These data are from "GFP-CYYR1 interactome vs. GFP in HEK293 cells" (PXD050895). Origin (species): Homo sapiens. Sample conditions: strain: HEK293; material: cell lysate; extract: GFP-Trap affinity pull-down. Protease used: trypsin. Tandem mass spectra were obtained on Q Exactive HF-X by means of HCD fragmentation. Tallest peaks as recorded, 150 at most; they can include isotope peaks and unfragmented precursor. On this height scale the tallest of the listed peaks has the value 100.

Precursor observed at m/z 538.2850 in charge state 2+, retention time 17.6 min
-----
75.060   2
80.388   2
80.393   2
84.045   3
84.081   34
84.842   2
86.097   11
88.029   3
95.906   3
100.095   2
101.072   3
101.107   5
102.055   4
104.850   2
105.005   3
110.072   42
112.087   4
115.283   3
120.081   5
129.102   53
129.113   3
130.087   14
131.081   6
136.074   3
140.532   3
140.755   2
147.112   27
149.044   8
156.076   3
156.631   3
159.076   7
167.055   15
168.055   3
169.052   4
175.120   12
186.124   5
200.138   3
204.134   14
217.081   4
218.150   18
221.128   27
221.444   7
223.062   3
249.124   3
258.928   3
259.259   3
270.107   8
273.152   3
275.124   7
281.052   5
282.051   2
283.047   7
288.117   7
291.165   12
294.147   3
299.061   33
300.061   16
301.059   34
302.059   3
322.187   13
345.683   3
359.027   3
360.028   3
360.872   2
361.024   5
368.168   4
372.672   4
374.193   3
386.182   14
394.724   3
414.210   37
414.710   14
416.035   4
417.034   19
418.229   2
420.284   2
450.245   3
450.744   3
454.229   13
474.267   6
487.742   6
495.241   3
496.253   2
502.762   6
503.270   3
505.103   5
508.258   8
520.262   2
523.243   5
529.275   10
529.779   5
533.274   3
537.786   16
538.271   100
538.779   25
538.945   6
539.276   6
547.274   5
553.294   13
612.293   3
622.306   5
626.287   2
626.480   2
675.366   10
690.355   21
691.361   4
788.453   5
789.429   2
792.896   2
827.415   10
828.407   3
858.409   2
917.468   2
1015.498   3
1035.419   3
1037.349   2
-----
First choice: ASEIKEAEAK, 99%
Formula: C45H78N12O18
Precursor mass error: -0.2 ppm
Bond coverage: 8 of 9
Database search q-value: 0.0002
Residues the ladder does not order: A7-E8
Ions assigned: 129.102 y1-18, 84.081 immonium K-17, 147.112 y1, 218.150 y2, 130.087 y1-17, 86.097 immonium L/I, 529.275 p-18(2+), 675.366 y6, 270.107 b3-18, 288.117 b3, 159.076 b2, 131.081 a2, 502.762 y9(2+), 529.779 p-18(2+)+i, 101.107 immonium K, 788.453 y7, 547.274 y5, 102.055 immonium E, 200.138 y2-18, 84.045 immonium E-18, 394.724 y7(2+), 450.744 y8-17(2+), 450.245 y8-18(2+), 858.409 b8, 418.229 y4